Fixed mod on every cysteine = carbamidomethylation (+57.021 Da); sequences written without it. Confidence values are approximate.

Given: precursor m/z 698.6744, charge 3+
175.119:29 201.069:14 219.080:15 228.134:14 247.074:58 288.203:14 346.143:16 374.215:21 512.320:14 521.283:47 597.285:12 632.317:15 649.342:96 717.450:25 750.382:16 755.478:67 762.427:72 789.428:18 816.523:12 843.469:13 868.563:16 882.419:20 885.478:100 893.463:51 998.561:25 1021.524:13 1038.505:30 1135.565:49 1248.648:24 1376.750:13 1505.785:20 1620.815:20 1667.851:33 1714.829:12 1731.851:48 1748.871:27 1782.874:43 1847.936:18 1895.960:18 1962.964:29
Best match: MDVQDEKINQMIQFAQR, secure, 99%
Mods: none
Elemental formula: C88H144N26O29S2
Bonds covered: 15 of 16
Residues whose order the peaks leave open: A15-Q16
Peaks accounted for: 175.119 is y1; 219.080 is a2; 228.134 is internal-VQ; 247.074 is b2; 346.143 is b3; 374.215 is y3; 521.283 is y4; 632.317 is y5-NH3; 649.342 is y5; 762.427 is y6; 893.463 is y7; 1021.524 is y8; 1135.565 is y9; 1248.648 is y10; 1376.750 is y11; 1505.785 is y12; 1620.815 is y13; 1731.851 is y14-NH3; 1748.871 is y14; 1847.936 is y15; 1962.964 is y16

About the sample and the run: The sample was obtained from Nematostella vectensis. The proteins underwent trypsin digestion. Instrument: Q Exactive. Charge deconvolution was applied to those fragments whose charge was readable.